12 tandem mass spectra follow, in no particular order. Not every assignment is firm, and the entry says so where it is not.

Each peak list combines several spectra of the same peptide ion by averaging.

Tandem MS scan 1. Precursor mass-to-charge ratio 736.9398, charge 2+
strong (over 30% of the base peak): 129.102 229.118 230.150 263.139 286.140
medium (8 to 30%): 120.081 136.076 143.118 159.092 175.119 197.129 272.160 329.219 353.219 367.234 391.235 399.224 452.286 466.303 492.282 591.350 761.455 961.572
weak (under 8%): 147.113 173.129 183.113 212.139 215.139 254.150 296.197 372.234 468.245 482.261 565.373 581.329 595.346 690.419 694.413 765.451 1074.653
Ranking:
1) DLGILTVAVVTKPF [0.99]
Chemical formula: C70H117N15O19; Theoretical neutral mass: 1471.8650 Da; Order not fixed by the main ion series: D1-L2, T6-V7, P13-F14
Explained peaks: 120.081 [immonium F], 197.129 [internal-LT-H2O], 212.139 [internal-TK-H2O], 215.139 [internal-LT], 229.118 [b2], 230.150 [internal-TK], 254.150 [internal-TVA-H2O], 263.139 [y2], 272.160 [internal-TVA], 286.140 [b3], 329.219 [internal-VTK], 391.235 [y3], 399.224 [b4], 492.282 [y4], 591.350 [y5], 595.346 [b6-H2O], 690.419 [y6], 694.413 [b7-H2O], 761.455 [y7], 765.451 [b8-H2O], 961.572 [y9], 1074.653 [y10]

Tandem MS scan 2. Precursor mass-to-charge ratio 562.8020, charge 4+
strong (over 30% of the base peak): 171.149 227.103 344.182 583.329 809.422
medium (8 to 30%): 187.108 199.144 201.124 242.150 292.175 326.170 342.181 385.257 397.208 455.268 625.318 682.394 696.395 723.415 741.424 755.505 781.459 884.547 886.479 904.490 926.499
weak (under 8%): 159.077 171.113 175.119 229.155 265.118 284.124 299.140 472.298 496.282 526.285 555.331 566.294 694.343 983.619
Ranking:
1) ASPSLLDGIVVEYYGTPTPLR [0.90]
Chemical formula: C103H162N24O32; Theoretical neutral mass: 2247.1787 Da; Order not fixed by the main ion series: A1-S2, P3-Y13, G15-T18, P19-L20
Explained peaks: 159.077 [b2], 175.119 [y1], 385.257 [y3], 723.415 [y7-H2O], 741.424 [y7], 886.479 [y8-H2O], 904.490 [y8]

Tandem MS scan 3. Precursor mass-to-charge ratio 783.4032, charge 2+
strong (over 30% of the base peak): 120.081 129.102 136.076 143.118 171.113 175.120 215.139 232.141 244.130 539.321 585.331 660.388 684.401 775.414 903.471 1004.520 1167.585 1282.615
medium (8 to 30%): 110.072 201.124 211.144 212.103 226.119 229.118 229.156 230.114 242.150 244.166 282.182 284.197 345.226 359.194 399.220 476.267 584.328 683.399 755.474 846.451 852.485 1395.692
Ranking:
1) AVLDYTGADALMIGR [0.99]
Chemical formula: C68H112N18O22S; Theoretical neutral mass: 1564.7919 Da; Order not fixed by the main ion series: A1-V2, A10-L11
Explained peaks: 136.076 [immonium Y], 143.118 [a2], 171.113 [b2], 175.120 [y1], 201.124 [internal-LD-CO], 212.103 [internal-TGA-H2O], 229.118 [internal-LD], 230.114 [internal-TGA], 232.141 [y2], 284.197 [b3], 345.226 [y3], 399.220 [b4], 476.267 [y4], 660.388 [y6], 775.414 [y7], 846.451 [y8], 903.471 [y9], 1004.520 [y10], 1167.585 [y11], 1282.615 [y12], 1395.692 [y13]

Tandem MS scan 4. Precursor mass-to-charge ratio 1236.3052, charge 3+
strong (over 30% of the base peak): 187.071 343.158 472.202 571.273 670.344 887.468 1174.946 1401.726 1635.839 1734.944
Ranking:
1) DAVGEVVLNNLYSQTQLQVSFGINMVALHHGQPK [0.90]
Chemical formula: C164H260N46O50S; Theoretical neutral mass: 3705.8937 Da; Order not fixed by the main ion series: D1-A2, V3-G4, L8-Q18, S20-F21, G22-V26, A27-K34
Explained peaks: 187.071 [b2], 343.158 [b4], 472.202 [b5], 571.273 [b6], 670.344 [b7], 887.468 [y8], 1401.726 [y13], 1635.839 [y15], 1734.944 [y16]

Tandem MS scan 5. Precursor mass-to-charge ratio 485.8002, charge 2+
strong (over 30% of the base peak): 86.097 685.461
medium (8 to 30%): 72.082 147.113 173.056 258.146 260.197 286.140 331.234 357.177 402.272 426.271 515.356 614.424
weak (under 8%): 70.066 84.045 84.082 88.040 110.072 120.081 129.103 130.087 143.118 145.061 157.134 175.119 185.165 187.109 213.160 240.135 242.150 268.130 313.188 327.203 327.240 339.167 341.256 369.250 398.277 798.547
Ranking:
1) DGLAVLAALK [0.99]
Chemical formula: C44H79N11O13; Theoretical neutral mass: 969.5859 Da; Order not fixed by the main ion series: D1-G2
Explained peaks: 72.082 [immonium V], 84.082 [immonium K-NH3], 86.097 [immonium L/I], 88.040 [a1], 129.103 [y1-H2O], 130.087 [y1-NH3], 145.061 [a2], 147.113 [y1], 173.056 [b2], 185.165 [internal-VL-CO], 213.160 [internal-VL], 242.150 [internal-GLA], 258.146 [a3], 260.197 [y2], 268.130 [b3-H2O], 286.140 [b3], 331.234 [y3], 339.167 [b4-H2O], 357.177 [b4], 369.250 [internal-LAAL], 402.272 [y4], 515.356 [y5], 614.424 [y6], 685.461 [y7], 798.547 [y8]

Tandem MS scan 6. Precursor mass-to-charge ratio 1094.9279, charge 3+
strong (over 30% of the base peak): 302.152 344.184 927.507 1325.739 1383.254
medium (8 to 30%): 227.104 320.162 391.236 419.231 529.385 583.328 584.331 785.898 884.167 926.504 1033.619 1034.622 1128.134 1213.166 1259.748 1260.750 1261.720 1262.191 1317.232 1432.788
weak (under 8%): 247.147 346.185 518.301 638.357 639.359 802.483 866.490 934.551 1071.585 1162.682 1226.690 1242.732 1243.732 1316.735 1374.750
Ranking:
1) ATFVVDPQGIIQAIEVTAEGIGRDASDLLRK [0.90]
Chemical formula: C144H240N40O47; Theoretical neutral mass: 3281.7620 Da; Order not fixed by the main ion series: A1-F3, P7-I10, Q12-D24, A25-D27, L28-K31
Explained peaks: 247.147 [internal-FV], 302.152 [b3-H2O], 320.162 [b3], 391.236 [a4], 419.231 [b4], 518.301 [b5], 529.385 [y4], 802.483 [y7], 1071.585 [y20^2], 1128.134 [y21^2], 1226.690 [y11-NH3], 1316.735 [y25-H2O^2], 1317.232 [y25-NH3^2], 1325.739 [y25^2], 1374.750 [y26-NH3^2], 1383.254 [y26^2], 1432.788 [y27^2]

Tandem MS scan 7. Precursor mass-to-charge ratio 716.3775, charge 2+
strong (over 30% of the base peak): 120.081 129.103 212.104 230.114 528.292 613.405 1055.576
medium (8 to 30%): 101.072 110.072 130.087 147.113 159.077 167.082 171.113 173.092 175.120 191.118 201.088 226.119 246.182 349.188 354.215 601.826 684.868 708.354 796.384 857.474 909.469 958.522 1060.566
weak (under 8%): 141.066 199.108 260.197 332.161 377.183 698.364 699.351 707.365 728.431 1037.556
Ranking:
1) ASAFPTEDPQKLK [0.99]
Chemical formula: C64H102N16O21; Theoretical neutral mass: 1430.7405 Da; Order not fixed by the main ion series: A1-S2, P9-K11
Explained peaks: 101.072 [immonium Q], 120.081 [immonium F], 129.103 [y1-H2O], 130.087 [y1-NH3], 141.066 [b2-H2O], 147.113 [y1], 159.077 [b2], 171.113 [internal-PT-CO], 199.108 [internal-PT], 212.104 [b3-H2O], 226.119 [internal-PQ], 230.114 [b3], 260.197 [y2], 349.188 [a4], 354.215 [internal-PQK], 377.183 [b4], 528.292 [y9^2], 601.826 [y10^2], 613.405 [y5], 728.431 [y6], 857.474 [y7], 958.522 [y8], 1037.556 [y9-H2O], 1055.576 [y9]

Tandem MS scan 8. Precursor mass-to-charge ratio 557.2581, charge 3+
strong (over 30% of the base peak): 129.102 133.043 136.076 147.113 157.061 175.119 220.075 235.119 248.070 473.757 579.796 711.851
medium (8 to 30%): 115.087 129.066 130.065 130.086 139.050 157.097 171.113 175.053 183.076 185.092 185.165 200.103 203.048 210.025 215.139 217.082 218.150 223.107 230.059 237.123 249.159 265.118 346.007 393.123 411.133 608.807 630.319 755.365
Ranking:
1) C[Carbamidomethyl]SYTPDQGSTRIER [0.90]
Chemical formula: C67H108N22O26S; Theoretical neutral mass: 1668.7526 Da; Order not fixed by the main ion series: P5-D6, Q7-E13
Explained peaks: 133.043 [a1], 136.076 [immonium Y], 175.119 [y1], 220.075 [a2], 230.059 [b2-H2O], 237.123 [internal-YT-CO], 248.070 [b2], 265.118 [internal-YT], 393.123 [b3-H2O], 411.133 [b3], 473.757 [y8^2], 579.796 [y10^2], 630.319 [y11^2], 711.851 [y12^2], 755.365 [y13^2]

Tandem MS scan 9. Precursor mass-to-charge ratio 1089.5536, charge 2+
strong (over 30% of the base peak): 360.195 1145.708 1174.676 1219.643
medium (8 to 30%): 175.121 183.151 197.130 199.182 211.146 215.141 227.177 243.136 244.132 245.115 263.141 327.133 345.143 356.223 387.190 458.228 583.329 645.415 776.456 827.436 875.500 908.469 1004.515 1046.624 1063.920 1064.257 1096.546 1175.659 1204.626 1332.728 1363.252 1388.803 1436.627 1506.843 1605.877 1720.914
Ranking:
1) DATGIDPVSLIAFDKVVMTAD [0.60]
Explained peaks: 327.133 [b4-H2O], 345.143 [b4], 458.228 [b5], 1096.546 [y10], 1605.877 [y15], 1720.914 [y16]

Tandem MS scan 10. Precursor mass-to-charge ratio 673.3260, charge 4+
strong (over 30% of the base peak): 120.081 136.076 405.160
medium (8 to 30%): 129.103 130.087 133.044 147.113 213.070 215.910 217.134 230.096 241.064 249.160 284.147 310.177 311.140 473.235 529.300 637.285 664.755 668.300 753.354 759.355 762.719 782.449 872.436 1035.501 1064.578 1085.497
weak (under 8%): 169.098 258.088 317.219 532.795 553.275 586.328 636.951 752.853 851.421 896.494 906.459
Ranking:
1) C[Carbamidomethyl]PFPSRPDN[Deamidated]GFVNHPANPVLYYK [0.75]
2) C[Carbamidomethyl]PFPSRPDNGFVN[Deamidated]HPANPVLYYK [0.15]
Explained peaks (top candidate): 120.081 [immonium F], 129.103 [y1-H2O], 130.087 [y1-NH3], 133.044 [a1], 136.076 [immonium Y], 147.113 [y1], 169.098 [internal-PA], 230.096 [a2], 258.088 [b2], 310.177 [y2], 405.160 [b3], 473.235 [y3], 532.795 [y9^2], 553.275 [internal-PSRPD], 586.328 [y4], 636.951 [b17^3], 637.285 [b17^3+i], 668.300 [internal-PSRPDN[Deamidated]], 762.719 [y20^3], 782.449 [y6], 896.494 [y7], 1064.578 [y9]

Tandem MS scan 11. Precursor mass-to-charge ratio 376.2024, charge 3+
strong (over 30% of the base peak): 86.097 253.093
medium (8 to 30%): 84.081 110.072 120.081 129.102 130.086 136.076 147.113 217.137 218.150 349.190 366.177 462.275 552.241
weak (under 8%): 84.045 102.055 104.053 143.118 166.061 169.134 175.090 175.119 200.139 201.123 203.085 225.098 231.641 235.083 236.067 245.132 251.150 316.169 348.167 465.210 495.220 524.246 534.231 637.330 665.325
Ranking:
1) DHIEGILMAK [0.99]
Chemical formula: C49H83N13O15S; Theoretical neutral mass: 1125.5852 Da; Order not fixed by the main ion series: D1-H2
Explained peaks: 84.045 [immonium E-H2O], 84.081 [immonium K-NH3], 86.097 [immonium L/I], 102.055 [immonium E], 104.053 [immonium M], 110.072 [immonium H], 129.102 [y1-H2O], 130.086 [y1-NH3], 147.113 [y1], 175.090 [internal-MA-CO], 200.139 [y2-H2O], 201.123 [y2-NH3], 203.085 [internal-MA], 217.137 [internal-LM-CO], 218.150 [y2], 225.098 [a2], 231.641 [y4^2], 235.083 [b2-H2O], 245.132 [internal-LM], 251.150 [internal-HI], 253.093 [b2], 316.169 [internal-LMA], 348.167 [b3-H2O], 349.190 [y3], 366.177 [b3], 462.275 [y4], 495.220 [b4], 524.246 [a5], 534.231 [b5-H2O], 552.241 [b5], 637.330 [a6], 665.325 [b6]

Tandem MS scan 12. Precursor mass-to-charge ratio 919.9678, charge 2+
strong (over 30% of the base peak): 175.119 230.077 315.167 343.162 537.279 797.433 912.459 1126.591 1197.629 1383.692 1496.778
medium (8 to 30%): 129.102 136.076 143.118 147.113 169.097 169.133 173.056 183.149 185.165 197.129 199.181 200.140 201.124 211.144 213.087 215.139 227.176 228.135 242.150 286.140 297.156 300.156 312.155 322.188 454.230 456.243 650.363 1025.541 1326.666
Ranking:
1) DGGIIGEATLDFISQFR [0.99]
Chemical formula: C82H127N21O27; Theoretical neutral mass: 1837.9210 Da; Order not fixed by the main ion series: D1-G2, S14-Q15
Explained peaks: 173.056 [b2], 175.119 [y1], 197.129 [internal-TL-H2O], 199.181 [internal-II-CO], 201.124 [internal-IS], 215.139 [internal-TL], 227.176 [internal-II], 228.135 [internal-GGI], 230.077 [b3], 300.156 [internal-IGE], 315.167 [a4], 322.188 [y2], 343.162 [b4], 456.243 [b5], 537.279 [y4], 650.363 [y5], 797.433 [y6], 912.459 [y7], 1025.541 [y8], 1126.591 [y9], 1197.629 [y10], 1326.666 [y11], 1383.692 [y12], 1496.778 [y13]

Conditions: Taxonomy: Escherichia coli. Fragmentation type: HCD.